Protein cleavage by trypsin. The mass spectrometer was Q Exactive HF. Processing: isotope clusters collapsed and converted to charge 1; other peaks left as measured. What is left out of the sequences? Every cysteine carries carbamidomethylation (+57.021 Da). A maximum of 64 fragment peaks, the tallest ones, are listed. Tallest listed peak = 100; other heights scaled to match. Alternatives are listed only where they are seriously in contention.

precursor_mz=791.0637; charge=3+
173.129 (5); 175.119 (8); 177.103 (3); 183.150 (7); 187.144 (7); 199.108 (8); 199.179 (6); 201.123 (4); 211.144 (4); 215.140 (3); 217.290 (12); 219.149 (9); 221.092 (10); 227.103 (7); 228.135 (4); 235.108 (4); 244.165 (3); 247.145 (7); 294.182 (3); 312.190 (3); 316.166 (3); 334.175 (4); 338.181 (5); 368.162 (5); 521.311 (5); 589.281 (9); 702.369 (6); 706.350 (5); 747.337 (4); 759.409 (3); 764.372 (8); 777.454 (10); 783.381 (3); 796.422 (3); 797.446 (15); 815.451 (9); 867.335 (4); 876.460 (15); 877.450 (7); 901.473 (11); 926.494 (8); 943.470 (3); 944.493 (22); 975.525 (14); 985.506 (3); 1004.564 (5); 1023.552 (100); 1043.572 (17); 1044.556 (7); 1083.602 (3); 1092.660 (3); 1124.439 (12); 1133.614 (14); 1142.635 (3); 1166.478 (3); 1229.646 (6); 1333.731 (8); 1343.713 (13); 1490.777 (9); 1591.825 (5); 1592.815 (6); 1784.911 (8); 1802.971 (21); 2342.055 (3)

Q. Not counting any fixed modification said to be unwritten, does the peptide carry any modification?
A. Nope.

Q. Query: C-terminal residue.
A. Arginine, R.

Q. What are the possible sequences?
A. YGFSDPLTFNSVVELINHYR
Estimated confidence: very strong
Other possibilities: none

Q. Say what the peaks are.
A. y1 at 175.12 | y2 at 338.18 | y4 at 589.28 | y5 at 702.37 | y6 at 815.45 | y7 at 944.49 | y8 at 1043.57 | y9 at 1142.64 | y10 at 1229.65 | y11 at 1343.71 | y12 at 1490.78 | y13 at 1591.83 | y13^2 at 796.42 | y15^2 at 901.47 | b2 at 221.09 | b3 at 368.16 | y7-H2O at 926.49 | y15-NH3 at 1784.91 | internal PLT-H2O at 294.18 | internal PLT at 312.19 | y13 M+1 at 1592.82